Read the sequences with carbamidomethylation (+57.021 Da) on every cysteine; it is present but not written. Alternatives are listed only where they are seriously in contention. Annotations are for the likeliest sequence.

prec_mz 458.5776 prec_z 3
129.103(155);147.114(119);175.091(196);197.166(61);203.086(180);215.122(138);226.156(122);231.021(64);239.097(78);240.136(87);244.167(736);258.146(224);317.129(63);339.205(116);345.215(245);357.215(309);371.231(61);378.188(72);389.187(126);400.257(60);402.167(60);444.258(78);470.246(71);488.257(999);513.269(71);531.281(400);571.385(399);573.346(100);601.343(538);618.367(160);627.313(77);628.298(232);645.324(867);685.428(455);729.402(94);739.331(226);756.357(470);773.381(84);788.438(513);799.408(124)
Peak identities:
y1: 147.114
y2: 244.167
y3: 345.215
y5: 531.281
y6: 645.324
y7: 773.381
b2: 258.146
b3: 357.215
b4: 488.257
b5: 601.343
b6: 729.402
y1-18: 129.103
y2-18: 226.156
y5-18: 513.269
y6-18: 627.313
y6-17: 628.298
y7-17: 756.357
y7-18^2: 378.188
b2-18: 240.136
b3-18: 339.205
b4-18: 470.246
a5: 573.346
NGET internal: 402.167
Candidate sequences: {"KEVMLQNGETPK": 0.99}
Error: +6.5 ppm | Explained intensity: 68% | Backbone bonds with an ion: 9 of 11 | Organism: Homo sapiens | Measured neutral mass: 1372.711 Da

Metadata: The analysed material came from Homo sapiens. Protease used: trypsin. MS2 fragmentation method: HCD.